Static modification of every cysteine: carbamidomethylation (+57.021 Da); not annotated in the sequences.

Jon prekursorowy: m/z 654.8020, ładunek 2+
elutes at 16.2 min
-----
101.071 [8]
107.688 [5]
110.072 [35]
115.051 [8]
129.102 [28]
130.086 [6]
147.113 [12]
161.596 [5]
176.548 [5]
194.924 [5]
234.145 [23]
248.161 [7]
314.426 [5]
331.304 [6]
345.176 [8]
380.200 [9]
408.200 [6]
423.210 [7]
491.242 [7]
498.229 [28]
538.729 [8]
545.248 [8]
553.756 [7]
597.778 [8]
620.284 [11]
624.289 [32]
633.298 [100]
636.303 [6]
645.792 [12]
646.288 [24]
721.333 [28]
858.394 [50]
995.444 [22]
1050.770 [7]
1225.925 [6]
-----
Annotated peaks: 147.113 [y1 +K]; 234.145 [y2 +S]; 491.242 [y4 +EQ]; 620.284 [y5 +E]; 721.333 [y6 +T]; 858.394 [y7 +H]; 995.444 [y8 +H]; 498.229 [y8²⁺]; 597.778 [y10²⁺ +AQ]; 115.051 [b1 +(carb)-A]; 129.102 [y1-H2O]; 130.086 [y1-NH3]; 345.176 [y3-NH3]; 553.756 [y9-NH3²⁺]; 645.792 [prec-H2O²⁺]; 646.288 [prec-NH3²⁺]; 101.071 [Q immonium]; 110.072 [H immonium]
Candidates, best first:
1) (carb)-AAQHHTEEQSK (0.99)
Molecular formula: C52H81N19O21; Theoretical neutral mass: 1307.5854 Da; Organism: Homo sapiens

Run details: Origin (species): Homo sapiens. Sample conditions: material: cell line; strain: SNU119. The digest was prepared with trypsin. Fragmentation: HCD.